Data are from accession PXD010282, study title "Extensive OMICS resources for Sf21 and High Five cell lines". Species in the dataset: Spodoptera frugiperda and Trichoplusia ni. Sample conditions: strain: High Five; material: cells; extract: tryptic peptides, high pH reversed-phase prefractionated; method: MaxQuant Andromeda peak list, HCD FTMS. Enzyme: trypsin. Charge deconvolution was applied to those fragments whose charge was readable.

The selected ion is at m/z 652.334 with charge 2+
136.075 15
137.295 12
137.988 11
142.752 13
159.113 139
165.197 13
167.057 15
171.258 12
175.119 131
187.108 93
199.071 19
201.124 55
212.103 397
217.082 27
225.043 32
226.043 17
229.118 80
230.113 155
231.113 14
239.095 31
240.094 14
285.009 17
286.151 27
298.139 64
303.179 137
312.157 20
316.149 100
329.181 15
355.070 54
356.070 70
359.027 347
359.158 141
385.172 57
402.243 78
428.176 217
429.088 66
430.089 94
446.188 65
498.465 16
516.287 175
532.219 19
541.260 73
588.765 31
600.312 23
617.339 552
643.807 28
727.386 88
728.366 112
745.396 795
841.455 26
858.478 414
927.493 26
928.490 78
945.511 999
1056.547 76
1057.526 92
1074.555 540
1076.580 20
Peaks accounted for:
ion	m/z
y1 +R	175.119
y2 +Q	303.179
y3 +V	402.243
y4 +N	516.287
y5 +T	617.339
y6 +Q	745.396
y7 +L	858.478
y8 +S	945.511
y9 +E	1074.555
b2 +[Carbamyl]-SV	230.113
b3 +E	359.158
b4 +S	446.188
y2-NH3	286.151
y5-NH3	600.312
y6-H2O	727.386
y6-NH3	728.366
y7-NH3	841.455
y8-H2O	927.493
y8-NH3	928.490
y9-H2O	1056.547
y9-NH3	1057.526
b2-H2O	212.103
b4-H2O	428.176
b5-H2O	541.260
int ES-H2O	199.071
int SL	201.124
int ES	217.082
int VE	229.118
int VES-H2O	298.139
int VES	316.149
int SLQ	329.181
Ranked matches:
* [Carbamyl]-SVESLQTNVQR, probable
Monoisotopic mass: 1302.6528 Da | Intensity explained: 82% | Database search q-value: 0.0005 | From protein: 60S ribosomal protein L13 (LOC113497028, A0A7E5VV98) | Protein positions: 105-115 | Protein's organism: Trichoplusia ni | Measured neutral mass: 1302.653 Da